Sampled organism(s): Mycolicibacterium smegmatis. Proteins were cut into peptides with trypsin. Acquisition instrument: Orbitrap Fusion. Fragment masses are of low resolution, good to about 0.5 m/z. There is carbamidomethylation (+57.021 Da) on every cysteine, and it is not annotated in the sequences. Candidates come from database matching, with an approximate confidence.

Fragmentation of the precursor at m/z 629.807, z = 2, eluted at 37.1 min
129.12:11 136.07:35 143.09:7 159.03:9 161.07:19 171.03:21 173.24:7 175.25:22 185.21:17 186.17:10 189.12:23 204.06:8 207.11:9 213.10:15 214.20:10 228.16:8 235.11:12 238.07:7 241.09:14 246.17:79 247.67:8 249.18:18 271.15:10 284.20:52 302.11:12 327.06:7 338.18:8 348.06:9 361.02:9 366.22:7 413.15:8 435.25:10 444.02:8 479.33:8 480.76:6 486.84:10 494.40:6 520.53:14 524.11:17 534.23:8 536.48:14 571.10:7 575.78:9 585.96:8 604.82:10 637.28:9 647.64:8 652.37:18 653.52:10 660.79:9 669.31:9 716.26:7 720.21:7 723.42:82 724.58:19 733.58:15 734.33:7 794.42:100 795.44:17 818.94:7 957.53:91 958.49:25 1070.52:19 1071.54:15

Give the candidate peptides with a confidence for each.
{"TSLYAAQYDAR": "99%"}

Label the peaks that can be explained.
136.07  immonium Y
161.07  a2
171.03  b2-H2O
175.25  y1
189.12  b2
228.16  y2-H2O
246.17  y2
284.20  b3-H2O
302.11  b3
479.33  y8++
652.37  y5
653.52  y5 isotope
723.42  y6
724.58  y6 isotope
794.42  y7
795.44  y7 isotope
957.53  y8
958.49  y8 isotope
1070.52  y9
1071.54  y9 isotope